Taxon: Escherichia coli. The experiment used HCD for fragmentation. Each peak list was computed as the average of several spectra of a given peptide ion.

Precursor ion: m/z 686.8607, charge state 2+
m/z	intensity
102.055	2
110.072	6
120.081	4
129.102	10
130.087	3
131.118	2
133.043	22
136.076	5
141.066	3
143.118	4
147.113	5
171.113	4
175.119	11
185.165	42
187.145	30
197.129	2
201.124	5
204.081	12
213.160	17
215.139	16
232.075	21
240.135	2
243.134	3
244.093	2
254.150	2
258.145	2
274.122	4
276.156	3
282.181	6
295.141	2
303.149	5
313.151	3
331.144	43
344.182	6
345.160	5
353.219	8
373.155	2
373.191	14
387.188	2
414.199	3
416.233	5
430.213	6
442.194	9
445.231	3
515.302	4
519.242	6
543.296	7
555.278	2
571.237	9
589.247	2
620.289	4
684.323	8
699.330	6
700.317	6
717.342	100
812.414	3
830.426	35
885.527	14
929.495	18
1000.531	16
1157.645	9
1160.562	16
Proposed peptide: VIC(+57.02)AVIPTNEEK [near certain]
Chemical formula: C59H101N15O20S
Calculated mass: 1371.7068 Da
Share of listed intensity explained: 73%
Backbone bonds with an ion: 9 of 11
Protein match: Propionate kinase (tdcD, P11868)
Location: 372-383
Residues whose order the peaks leave open: V1-I2, N9-E10
Ions assigned: 147.113 [y(1)], 276.156 [y(2)], 519.242 [y(4)], 620.289 [y(5)], 717.342 [y(6)], 830.426 [y(7)], 929.495 [y(8)], 1000.531 [y(9)], 1160.562 [y(10)], 213.160 [b(2)], 373.191 [b(3)], 543.296 [b(5)], 129.102 [y(1)-18], 130.087 [y(1)-17], 258.145 [y(2)-18], 387.188 [y(3)-18], 699.330 [y(6)-18], 700.317 [y(6)-17], 812.414 [y(7)-18], 185.165 [a(2)], 515.302 [a(5)], 143.118 [int(AV-28)], 171.113 [int(AV)], 204.081 [int(C(+57.02)A-28)], 232.075 [int(C(+57.02)A)], 244.093 [int(NE)], 274.122 [int(IC(+57.02))], 295.141 [int(PTN-18)], 313.151 [int(PTN)], 331.144 [int(C(+57.02)AV)], 345.160 [int(IC(+57.02)A)], 442.194 [int(PTNE)], 571.237 [int(PTNEE)], 102.055 [immonium E], 133.043 [immonium C(cam)]